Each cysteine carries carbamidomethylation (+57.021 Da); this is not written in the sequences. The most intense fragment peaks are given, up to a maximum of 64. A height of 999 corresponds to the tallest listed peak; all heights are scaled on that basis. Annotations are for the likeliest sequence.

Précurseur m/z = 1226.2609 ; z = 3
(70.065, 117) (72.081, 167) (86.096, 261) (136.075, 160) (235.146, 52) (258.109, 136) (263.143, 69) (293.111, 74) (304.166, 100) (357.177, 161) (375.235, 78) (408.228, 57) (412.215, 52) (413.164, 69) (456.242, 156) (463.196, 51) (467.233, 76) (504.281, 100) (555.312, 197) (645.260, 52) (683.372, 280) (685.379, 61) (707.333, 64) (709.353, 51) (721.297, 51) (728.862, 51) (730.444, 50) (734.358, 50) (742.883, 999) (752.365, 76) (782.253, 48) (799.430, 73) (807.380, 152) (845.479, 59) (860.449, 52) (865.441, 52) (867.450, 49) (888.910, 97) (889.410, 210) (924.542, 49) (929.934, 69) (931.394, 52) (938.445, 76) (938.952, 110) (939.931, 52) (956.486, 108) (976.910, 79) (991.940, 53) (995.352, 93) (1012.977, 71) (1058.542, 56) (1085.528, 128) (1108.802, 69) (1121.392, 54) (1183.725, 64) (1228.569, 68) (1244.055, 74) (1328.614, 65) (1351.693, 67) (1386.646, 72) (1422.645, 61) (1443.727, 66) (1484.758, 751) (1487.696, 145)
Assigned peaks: y(3) at 375.235; y(4) at 504.281; y(6) at 730.444; y(7) at 845.479; y(13) at 1484.758; y(13)++ at 742.883; y(14)++ at 799.430; b(3) at 258.109; b(4) at 357.177; b(5) at 456.242; b(6) at 555.312; b(7) at 683.372; b(9) at 956.486; b(10) at 1085.528; b(12) at 1328.614; EY internal at 293.111; VFG internal at 304.166; PGEE internal at 413.164; imm P at 70.065; imm V at 72.081; imm L/I at 86.096; imm Y at 136.075
Best hit: AADVVVQCLENEGVEYVFGIPGEENLDLLESLR (fairly high, 90%)
Elemental formula: C161H254N40O56S; Explained intensity: 59%; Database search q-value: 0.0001; Neutral mass: 3675.761 Da

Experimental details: Species of origin: Pseudomonas taiwanensis. Conditions of this sample: strain: VLB120; material: cells. Proteins were proteolysed with trypsin. The experiment used 6550 iFunnel Q-TOF LC/MS as its mass spectrometer.